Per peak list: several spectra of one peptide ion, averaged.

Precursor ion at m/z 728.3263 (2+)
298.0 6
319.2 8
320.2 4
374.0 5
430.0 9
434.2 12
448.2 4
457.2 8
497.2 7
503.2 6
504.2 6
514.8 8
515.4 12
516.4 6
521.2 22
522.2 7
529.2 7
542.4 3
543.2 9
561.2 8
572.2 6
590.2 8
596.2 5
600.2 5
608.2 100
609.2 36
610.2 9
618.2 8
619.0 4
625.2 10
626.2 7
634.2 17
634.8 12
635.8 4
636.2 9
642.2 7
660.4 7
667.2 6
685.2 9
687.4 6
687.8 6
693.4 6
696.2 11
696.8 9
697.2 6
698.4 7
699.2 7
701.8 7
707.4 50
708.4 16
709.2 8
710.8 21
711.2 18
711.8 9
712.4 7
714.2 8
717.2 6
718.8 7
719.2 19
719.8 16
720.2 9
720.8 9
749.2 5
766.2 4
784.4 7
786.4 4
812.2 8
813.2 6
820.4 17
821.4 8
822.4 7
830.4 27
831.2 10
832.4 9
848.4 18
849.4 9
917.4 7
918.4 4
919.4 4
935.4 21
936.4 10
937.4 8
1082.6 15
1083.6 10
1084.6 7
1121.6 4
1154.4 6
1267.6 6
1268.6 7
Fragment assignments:
* 319.2 = y3
* 434.2 = y4
* 608.2 = y6
* 707.4 = y7
* 820.4 = y8
* 1082.6 = y10
* 1267.6 = y13
* 634.2 = y13^2
* 636.2 = b7
* 749.2 = b8
* 848.4 = b9
* 590.2 = y6-H2O
* 618.2 = b7-H2O
* 830.4 = b9-H2O
* 521.2 = b6 or y5
* 935.4 = b10 or y9
* 719.2 = prec-H2O^2
* 609.2 = y6 M+1
* 708.4 = y7 M+1
* 821.4 = y8 M+1
* 849.4 = b9 M+1
* 1083.6 = y10 M+1
Candidate sequences:
#1 GMGGAM[Oxidation]DLVSSDATK - 0.99
Modifications: oxidation on M6 | Chemical formula: C57H98N16O24S2 | Calculated monoisotopic mass: 1454.6381 Da | Matched intensity: 47% | Bond coverage: 7 of 14 | Order not fixed by the main ion series: G1-M2, G3-A5, M6-D7, A13-K15

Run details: The analysed material came from Danio rerio. Precursor fragmentation: CID. Expect fragment mass errors of up to 0.5 m/z.